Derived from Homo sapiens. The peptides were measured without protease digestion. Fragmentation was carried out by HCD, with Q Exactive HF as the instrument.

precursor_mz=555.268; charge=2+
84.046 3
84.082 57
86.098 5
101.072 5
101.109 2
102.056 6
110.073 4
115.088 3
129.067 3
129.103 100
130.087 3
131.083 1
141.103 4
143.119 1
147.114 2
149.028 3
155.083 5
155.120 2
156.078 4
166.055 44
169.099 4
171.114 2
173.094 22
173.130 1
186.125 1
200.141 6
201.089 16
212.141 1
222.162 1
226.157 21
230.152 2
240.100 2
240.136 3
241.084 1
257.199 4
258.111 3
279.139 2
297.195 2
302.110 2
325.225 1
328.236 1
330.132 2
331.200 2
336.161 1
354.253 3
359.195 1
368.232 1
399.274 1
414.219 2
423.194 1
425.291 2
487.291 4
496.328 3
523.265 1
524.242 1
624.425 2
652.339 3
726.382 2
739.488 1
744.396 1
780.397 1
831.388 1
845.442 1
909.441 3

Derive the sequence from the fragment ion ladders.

The 2+ precursor at m/z 555.268 corresponds to a neutral mass of 1108.521 Da.

With water plus a proton (19.018) as the starting point, the y ladder from the C-terminus reads:
y1 166.055: +147.037 = M(+15.99)
y2 279.139: +113.084 = L/I
y3 336.161: +57.022 = G
y4 423.194: +87.033 = S
y5 524.242: +101.048 = T
y6 652.339: +128.097 = K
y7 780.397: +128.058 = Q
y8 909.441: +129.044 = E
Gap from the last y ion to MH+: 200.09 = possibly A + E (order not shown)

b ions: N-terminus first, starting mass one proton (1.007):
b2 201.089: +200.082 = possibly A + E, or C + P (order not shown)
b3 330.132: +129.043 = E
b ion 831.388: +501.256 = an unassigned stretch
MH+ minus water minus the last b ion: 260.13 = possibly L/I + M(+15.99), or P + Y (order not shown)

These singly charged ions give only part of the sequence: <200.082>EQKTSGLM(+15.99). Mass does not tell L from I, so L stands for either.

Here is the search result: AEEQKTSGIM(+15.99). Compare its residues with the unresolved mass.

- AE: calculated 200.080, observed 200.082
The whole peptide comes to 1108.507 Da, against 1108.521 measured.

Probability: 99%
Peak identities:
84.082 immonium K-NH3
166.055 y1+
173.094 a2+
201.089 b2+
102.056 immonium E
86.098 immonium L/I
101.072 immonium Q
652.339 y6+
84.046 immonium E-H2O
909.441 y8+
101.109 immonium K
330.132 b3+
279.139 y2+
780.397 y7+
831.388 b8+
523.265 precursor-CH4SO++
524.242 y5+
359.195 y4-CH4SO+
423.194 y4+
336.161 y3+
845.442 y8-CH4SO+